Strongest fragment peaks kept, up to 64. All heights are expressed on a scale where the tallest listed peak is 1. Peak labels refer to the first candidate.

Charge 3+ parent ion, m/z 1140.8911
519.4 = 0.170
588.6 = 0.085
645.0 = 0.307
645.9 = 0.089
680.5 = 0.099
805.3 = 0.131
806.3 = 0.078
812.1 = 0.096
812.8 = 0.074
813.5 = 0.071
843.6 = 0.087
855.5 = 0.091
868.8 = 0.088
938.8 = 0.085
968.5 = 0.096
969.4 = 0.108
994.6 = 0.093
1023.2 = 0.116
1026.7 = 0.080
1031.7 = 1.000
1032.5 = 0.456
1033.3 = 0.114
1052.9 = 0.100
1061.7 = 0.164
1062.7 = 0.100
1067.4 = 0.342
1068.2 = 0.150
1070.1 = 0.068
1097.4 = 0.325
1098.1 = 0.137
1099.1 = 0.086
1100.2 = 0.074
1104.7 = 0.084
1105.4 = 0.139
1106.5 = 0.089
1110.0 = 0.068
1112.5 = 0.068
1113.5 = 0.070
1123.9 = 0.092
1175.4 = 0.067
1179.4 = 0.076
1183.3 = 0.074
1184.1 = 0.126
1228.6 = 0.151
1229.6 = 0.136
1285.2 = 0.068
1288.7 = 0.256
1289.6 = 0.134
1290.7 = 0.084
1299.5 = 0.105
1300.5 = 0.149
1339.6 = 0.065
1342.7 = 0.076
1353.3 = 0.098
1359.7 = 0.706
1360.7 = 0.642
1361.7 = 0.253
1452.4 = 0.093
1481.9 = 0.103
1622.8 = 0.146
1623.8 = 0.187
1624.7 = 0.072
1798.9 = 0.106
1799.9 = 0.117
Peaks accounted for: y18 2+ (1031.7) | b10 (1359.7) | b10 iso1 (1360.7) | y19 2+ (1067.4) | y9 or b18 2+ (1097.4) | b9 2+ or y6 (645.0) | b9 (1288.7) | b27 2+ (1623.8) | b2 (519.4) | b17 2+ or b7 (1061.7) | y10 (1228.6) | y14 (1622.8) | y10 iso1 (1229.6) | b9 iso1 (1289.6) | y7 (805.3) | b14 iso1 (1799.9) | b14 (1798.9) | y11 (1299.5) | b10 2+ (680.5) | y14 2+ (812.1) | y8 (968.5) | y20 2+ (1123.9) | y15 2+ (868.8) | b13 2+ (843.6) | y7 iso1 (806.3) | b10-NH3 (1342.7) | b8 (1175.4)
Likeliest peptide: [+304.2071]-DVPEGMQNLAPNDLPLLAMEYC[+57.0215]QGGDLR (confidence 0.90)
PTMs: a TMTpro tag on the N-terminus and carbamidomethylation on C22; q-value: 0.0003; Stretches of unproven order: D1-V2, P3-N8, P11-D13, P15-L17, M19-E20, C22-L27

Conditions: Derived from Homo sapiens. Recorded for this sample: material: retina (macular punch inferior to fovea); mixed in multiplex: post-mortem interval 12 h and 18 h, 7 donors; fraction: high pH fraction 25% acetonitrile. Protein cleavage by trypsin. Mass spectrometer Orbitrap Eclipse, fragmentation CID. Fragment tolerance: 0.5 m/z.